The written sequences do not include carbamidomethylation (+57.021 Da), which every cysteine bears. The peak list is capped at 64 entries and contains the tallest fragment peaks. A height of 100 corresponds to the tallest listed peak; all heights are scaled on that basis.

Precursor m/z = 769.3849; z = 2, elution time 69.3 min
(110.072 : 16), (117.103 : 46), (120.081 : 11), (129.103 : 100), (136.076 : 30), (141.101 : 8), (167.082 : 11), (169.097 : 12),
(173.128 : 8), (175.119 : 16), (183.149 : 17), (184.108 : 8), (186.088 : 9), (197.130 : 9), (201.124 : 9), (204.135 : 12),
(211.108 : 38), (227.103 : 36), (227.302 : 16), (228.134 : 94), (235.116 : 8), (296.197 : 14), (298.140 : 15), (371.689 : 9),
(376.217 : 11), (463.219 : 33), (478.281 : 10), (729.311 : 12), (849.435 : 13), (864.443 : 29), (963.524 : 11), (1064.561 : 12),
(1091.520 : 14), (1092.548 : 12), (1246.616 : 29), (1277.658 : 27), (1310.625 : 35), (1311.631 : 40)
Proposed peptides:
- VQMDTVDLM(ox)LTAGK, fairly high, 90%
Modifications: oxidation on M9 | Calculated mass: 1536.7528 Da | Precursor mass error: +1.6 ppm | Explained intensity: 45% | Backbone bonds with an ion: 6 of 13 | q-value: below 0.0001 | Protein's organism: Paracoccus denitrificans | Precursor neutral mass: 1536.755 Da
Assignments: y2 (204.135) | y4 (376.217) | y8 (864.443) | y9 (963.524) | y10 (1064.561) | y12 (1310.625) | b2 (228.134) | y1-H2O (129.103) | b2-NH3 (211.108) | y12 isotope (1311.631)

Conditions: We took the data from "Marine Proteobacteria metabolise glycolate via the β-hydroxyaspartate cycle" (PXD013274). The biological source of the sample is Paracoccus denitrificans PD1222. The sample: strain: PD1222; material: cells; time: mid-exponential phase; extract: SDS lysate, tryptic peptides (SP3). Proteins were subjected to digestion with trypsin. For these measurements the instrument was Q Exactive.